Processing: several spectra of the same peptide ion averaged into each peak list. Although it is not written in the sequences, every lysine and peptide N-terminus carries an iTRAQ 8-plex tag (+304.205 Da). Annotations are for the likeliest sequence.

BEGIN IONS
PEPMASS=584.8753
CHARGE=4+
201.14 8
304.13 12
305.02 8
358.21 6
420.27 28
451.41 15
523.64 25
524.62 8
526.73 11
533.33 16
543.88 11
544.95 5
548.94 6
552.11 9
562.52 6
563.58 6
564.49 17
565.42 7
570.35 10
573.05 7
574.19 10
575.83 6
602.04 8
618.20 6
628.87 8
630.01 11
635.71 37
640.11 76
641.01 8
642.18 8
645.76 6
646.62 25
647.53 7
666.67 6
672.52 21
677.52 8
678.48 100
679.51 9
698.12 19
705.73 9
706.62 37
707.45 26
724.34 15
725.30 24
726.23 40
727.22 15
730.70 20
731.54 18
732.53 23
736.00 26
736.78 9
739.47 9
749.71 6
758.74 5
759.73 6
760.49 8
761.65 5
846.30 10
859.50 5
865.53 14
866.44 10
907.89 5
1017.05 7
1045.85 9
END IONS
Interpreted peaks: 420.27 -> b(1), 451.41 -> y(1), 523.64 -> y(6)++, 526.73 -> y(8)+++, 533.33 -> b(2), 640.11 -> y(11)+++, 646.62 -> b(6)++ or b(3), 730.70 -> y(7)-H2O++, 732.53 -> a(4), 739.47 -> y(7)++, 760.49 -> b(4), 846.30 -> y(9)++, 859.50 -> b(5), 865.53 -> b(10)++, 1045.85 -> y(6)
ID: DIINVKPLIDRK
Reliability: 99%
Chemical formula: C85[13C]21H186N27[15N]3O27
Calculated monoisotopic mass: 2335.4719 Da
Intensity explained: 31%
Backbone bonds with an ion: 8 of 11
Protein: Oxygen-evolving enhancer protein 3-1, chloroplastic (PSBQ1, Q9XFT3)
Organism: Arabidopsis thaliana
Order not shown by the fragments: P7-D10

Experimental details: Sampled organism(s): Arabidopsis thaliana. Peptides were fragmented with CID. Fragments were measured at unit resolution, so match them within 0.5 m/z.